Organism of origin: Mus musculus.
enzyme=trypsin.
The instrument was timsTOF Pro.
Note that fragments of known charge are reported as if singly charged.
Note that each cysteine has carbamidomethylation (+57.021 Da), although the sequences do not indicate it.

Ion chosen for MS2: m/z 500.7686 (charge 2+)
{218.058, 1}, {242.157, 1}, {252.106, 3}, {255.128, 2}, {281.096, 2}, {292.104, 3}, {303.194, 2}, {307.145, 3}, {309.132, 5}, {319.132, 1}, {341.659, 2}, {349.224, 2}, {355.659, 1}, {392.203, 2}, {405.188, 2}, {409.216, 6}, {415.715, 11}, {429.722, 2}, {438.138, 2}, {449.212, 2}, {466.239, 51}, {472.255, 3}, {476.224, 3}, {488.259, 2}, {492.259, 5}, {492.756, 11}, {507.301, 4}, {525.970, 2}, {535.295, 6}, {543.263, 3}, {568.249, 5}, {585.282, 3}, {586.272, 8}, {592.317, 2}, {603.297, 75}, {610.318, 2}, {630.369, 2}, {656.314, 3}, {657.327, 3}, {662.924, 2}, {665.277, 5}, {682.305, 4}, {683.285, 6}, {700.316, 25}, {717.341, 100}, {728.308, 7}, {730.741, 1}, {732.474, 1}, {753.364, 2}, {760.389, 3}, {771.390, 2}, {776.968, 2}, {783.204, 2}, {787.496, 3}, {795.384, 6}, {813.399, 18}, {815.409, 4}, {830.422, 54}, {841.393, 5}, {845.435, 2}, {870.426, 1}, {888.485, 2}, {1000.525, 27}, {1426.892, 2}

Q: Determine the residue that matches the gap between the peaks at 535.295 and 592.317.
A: Subtraction gives 57.022, which matches the residue mass of glycine (G) (57.021).

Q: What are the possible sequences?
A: GIINHGYAR [secure, 99%]

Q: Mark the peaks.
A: 409.216: y(3) +YAR | 466.239: y(4) +G | 603.297: y(5) +H | 717.341: y(6) +N | 830.422: y(7) +I | 415.715: y(7)²⁺ | 472.255: y(8)²⁺ +I | 535.295: b(5) | 592.317: b(6) +G | 449.212: y(4)-NH3 | 586.272: y(5)-NH3 | 700.316: y(6)-NH3 | 813.399: y(7)-NH3 | 507.301: a(5) | 492.259: precursor-NH3²⁺ | 1000.525: precursor | 252.106: internal NH

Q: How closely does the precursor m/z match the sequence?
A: -2.4 ppm, based on a calculated m/z of 500.7698.

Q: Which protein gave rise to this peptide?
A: Chromodomain-helicase-DNA-binding protein 4 (Chd4, Q6PDQ2), residues 1743 to 1751.

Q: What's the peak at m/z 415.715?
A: The identity of the m/z 415.715 peak is y(7)²⁺: the last 7 residues (INHGYAR), charge 2+.

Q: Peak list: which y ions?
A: y3, y4, y5, y6, y7 and y8.